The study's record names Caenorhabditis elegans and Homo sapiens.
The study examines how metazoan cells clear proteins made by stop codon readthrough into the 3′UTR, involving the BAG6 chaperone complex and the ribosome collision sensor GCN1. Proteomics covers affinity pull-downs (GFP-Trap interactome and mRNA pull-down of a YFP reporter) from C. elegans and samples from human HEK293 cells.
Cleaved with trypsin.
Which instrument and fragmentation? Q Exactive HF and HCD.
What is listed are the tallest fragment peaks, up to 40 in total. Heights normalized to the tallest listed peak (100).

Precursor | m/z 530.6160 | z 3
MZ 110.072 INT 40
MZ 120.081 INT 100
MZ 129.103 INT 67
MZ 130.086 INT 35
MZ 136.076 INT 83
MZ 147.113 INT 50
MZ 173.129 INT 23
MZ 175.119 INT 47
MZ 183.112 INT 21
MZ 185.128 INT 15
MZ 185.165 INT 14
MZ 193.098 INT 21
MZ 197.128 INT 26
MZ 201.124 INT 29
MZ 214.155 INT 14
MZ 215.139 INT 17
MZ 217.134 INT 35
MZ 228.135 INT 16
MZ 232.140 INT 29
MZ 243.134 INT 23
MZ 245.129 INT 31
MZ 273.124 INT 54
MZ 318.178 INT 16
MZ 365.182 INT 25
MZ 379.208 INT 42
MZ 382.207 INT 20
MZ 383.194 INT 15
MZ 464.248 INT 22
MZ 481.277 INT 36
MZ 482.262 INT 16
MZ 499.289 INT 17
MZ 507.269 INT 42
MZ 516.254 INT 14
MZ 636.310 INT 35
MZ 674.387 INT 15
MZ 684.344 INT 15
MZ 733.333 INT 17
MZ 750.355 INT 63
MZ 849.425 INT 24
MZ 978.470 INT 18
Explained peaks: immonium F at 120.081, internal TV-CO at 173.129, y1 at 175.119, internal TV-H2O at 183.112, internal TV at 201.124, a2 at 214.155, internal IE-CO at 215.139, y2 at 232.140, internal IE at 243.134, y3 at 379.208, b4-H2O at 382.207, b4-NH3 at 383.194, b5-H2O at 481.277, b5-NH3 at 482.262, b5 at 499.289, y4 at 507.269, y5 at 636.310, y6-NH3 at 733.333, y6 at 750.355, y7 at 849.425, y8 at 978.470
Sequences that fit:
#1 QLGTVIEVNEQFGR (0.99)
Error: +3.3 ppm
Explained intensity: 52%
Protein match: Probable voltage-dependent anion-selective channel (vdac-1, Q21752)
Location: 81-94
Protein's organism: Caenorhabditis elegans
Neutral mass: 1588.826 Da
Termini: one end was not made by the enzyme
Order not shown by the fragments: Q1-V5